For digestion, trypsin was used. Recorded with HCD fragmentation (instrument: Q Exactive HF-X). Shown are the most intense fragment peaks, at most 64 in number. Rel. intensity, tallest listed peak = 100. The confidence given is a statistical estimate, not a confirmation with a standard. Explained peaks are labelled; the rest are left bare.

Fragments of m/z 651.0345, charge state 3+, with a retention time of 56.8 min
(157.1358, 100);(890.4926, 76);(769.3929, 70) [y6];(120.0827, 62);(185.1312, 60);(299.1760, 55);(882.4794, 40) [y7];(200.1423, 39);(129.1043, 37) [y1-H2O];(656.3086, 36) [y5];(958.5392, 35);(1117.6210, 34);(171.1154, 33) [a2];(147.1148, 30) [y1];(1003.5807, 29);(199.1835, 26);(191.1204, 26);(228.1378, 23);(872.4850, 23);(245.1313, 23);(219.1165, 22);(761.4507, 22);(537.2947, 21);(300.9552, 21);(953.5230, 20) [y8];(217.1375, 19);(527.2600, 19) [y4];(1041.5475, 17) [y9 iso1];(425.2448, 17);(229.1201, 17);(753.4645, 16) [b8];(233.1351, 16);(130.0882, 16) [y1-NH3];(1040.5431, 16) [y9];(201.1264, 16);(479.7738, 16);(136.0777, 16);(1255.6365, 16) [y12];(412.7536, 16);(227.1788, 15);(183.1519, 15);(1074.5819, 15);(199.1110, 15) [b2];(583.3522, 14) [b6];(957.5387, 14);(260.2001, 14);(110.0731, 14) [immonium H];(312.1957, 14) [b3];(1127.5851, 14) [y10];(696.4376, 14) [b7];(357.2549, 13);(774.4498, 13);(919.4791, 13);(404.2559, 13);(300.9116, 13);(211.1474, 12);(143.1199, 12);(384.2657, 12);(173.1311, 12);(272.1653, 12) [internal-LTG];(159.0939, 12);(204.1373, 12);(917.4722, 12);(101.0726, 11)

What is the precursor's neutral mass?
Neutral mass: 1950.082 Da; formula: (m/z − 1.00728) × 3.

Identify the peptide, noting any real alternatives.
TPLTGILGASSAIIENHEK
How sure: 90%

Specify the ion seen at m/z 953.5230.
The annotation at m/z 953.5230 is y8, which stands for the last 8 residues (AIIENHEK), charge 1+.

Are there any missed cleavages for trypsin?
Zero missed sites.

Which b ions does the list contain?
b2, b3, b6, b7 and b8.

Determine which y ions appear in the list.
y1, y4, y5, y6, y7, y8, y9, y10 and y12.